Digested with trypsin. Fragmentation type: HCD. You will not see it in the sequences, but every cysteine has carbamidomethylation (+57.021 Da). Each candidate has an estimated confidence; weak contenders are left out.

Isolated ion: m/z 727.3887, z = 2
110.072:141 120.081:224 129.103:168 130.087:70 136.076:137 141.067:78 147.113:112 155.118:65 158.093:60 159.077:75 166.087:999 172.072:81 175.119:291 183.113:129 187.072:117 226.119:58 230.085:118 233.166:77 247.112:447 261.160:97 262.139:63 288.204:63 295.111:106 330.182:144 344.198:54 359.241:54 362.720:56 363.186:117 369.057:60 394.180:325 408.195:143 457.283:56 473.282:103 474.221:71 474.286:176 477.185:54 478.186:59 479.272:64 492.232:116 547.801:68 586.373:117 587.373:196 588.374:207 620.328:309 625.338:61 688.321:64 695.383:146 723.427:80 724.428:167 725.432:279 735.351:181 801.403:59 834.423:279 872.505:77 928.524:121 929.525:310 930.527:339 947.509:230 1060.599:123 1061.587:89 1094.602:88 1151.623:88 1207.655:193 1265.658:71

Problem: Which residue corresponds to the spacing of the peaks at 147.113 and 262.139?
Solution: The observed gap, 115.026, agrees with the residue mass of aspartate (D), 115.027.

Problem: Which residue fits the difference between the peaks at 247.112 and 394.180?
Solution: Spacing 147.068 -> phenylalanine (F), residue mass 147.068.

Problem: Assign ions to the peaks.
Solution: 120.081 Imm-F; 129.103 y1-H2O; 130.087 y1-NH3; 147.113 y1; 183.113 b2-CH4SO; 247.112 b2; 262.139 y2; 330.182 b3-CH4SO; 363.186 y3; 394.180 b3; 408.195 internal M(+15.99)FL; 474.221 y4-H2O; 492.232 y4; 620.328 y5; 695.383 p-CH4SO++; 735.351 y6; 834.423 y7; 947.509 y8; 1060.599 y9; 1207.655 y10

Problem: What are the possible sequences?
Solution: VM(+15.99)FLLVDKETDK
P(correct): 0.99

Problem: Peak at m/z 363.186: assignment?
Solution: m/z 363.186 is labelled y3, which refers to the last 3 residues (TDK), charge 1+.